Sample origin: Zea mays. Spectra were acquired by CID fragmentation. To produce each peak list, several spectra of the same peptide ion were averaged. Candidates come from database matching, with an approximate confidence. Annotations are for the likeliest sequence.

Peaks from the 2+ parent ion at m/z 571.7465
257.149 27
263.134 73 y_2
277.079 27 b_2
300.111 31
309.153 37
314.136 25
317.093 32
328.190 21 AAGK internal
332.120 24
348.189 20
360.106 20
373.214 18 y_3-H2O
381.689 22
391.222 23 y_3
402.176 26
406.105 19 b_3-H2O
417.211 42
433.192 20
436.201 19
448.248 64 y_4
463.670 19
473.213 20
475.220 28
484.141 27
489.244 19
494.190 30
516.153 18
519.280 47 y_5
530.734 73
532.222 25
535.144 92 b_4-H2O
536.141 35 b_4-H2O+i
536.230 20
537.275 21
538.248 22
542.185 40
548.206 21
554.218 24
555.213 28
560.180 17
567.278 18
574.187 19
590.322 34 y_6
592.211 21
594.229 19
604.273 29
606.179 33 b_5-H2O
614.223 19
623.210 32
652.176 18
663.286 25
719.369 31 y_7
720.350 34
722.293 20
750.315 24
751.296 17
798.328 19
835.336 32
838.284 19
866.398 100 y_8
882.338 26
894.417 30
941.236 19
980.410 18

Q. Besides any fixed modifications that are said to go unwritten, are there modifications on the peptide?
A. Yes. What should be reported: oxidation on M2 and oxidation on M3.

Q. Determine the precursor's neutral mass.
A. Applying (m/z − 1.00728) × 2 yields 1141.478 Da.

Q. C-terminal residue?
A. Phenylalanine (F).

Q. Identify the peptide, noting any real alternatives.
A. EM[+15.9949]M[+15.9949]EAAGKPF, confident

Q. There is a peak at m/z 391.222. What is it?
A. mz=391.222; ion=y_3; description=the last 3 residues (KPF), charge 1+

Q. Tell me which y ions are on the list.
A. y2, y3, y4, y5, y6, y7 and y8.

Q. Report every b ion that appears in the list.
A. b2.

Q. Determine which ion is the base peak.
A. m/z 866.398: y_8, the last 8 residues (MEAAGKPF), charge 1+.